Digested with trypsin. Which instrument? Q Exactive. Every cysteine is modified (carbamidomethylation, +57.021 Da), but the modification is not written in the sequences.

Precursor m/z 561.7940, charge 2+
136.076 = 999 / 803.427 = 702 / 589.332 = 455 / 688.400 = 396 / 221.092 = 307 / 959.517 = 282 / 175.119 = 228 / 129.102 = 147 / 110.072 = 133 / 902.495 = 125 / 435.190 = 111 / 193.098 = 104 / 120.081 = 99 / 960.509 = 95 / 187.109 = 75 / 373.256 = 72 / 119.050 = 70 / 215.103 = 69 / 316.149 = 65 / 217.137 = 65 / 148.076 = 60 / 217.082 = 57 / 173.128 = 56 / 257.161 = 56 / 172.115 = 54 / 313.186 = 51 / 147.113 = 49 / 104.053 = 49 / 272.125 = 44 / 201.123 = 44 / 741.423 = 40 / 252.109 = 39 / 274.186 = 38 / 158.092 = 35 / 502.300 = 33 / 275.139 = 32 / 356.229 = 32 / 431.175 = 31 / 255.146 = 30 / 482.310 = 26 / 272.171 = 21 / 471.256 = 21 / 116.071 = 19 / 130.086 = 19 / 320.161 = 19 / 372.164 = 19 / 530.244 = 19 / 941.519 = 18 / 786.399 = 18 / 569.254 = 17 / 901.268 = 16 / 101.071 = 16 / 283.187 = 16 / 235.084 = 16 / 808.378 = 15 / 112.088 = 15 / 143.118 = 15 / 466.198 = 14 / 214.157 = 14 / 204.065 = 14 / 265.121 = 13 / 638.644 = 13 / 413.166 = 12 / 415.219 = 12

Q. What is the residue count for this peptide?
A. 10 residues in total.

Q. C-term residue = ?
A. Arginine (R).

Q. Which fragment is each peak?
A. 112.088 (imm. R-NH3), 136.076 (imm. Y), 158.092 (y1-NH3), 175.119 (y1), 187.109 (internal VS), 193.098 (a2), 215.103 (internal VD), 217.082 (internal SE), 221.092 (b2), 257.161 (y2-NH3), 272.125 (internal GVD), 274.186 (y2), 316.149 (internal VSE), 320.161 (b3), 356.229 (y3-NH3), 373.256 (y3), 415.219 (internal VSEV), 431.175 (internal DVSE), 435.190 (b4), 471.256 (y9-H2O++), 502.300 (y4), 589.332 (y5), 688.400 (y6), 786.399 (y7-NH3), 803.427 (y7), 902.495 (y8), 959.517 (y9)

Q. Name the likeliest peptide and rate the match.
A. YGVDVSEVVR (confidence 99%)

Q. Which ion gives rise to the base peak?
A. For m/z 136.076, the assignment is imm. Y: the immonium ion of tyrosine.

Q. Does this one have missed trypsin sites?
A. There are none.

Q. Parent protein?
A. 2-dehydro-3-deoxy-phosphogluconate aldolase (TPE_0516, S5ZKA0, Treponema pedis), residues 330 to 339.

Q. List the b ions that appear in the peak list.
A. b2, b3 and b4.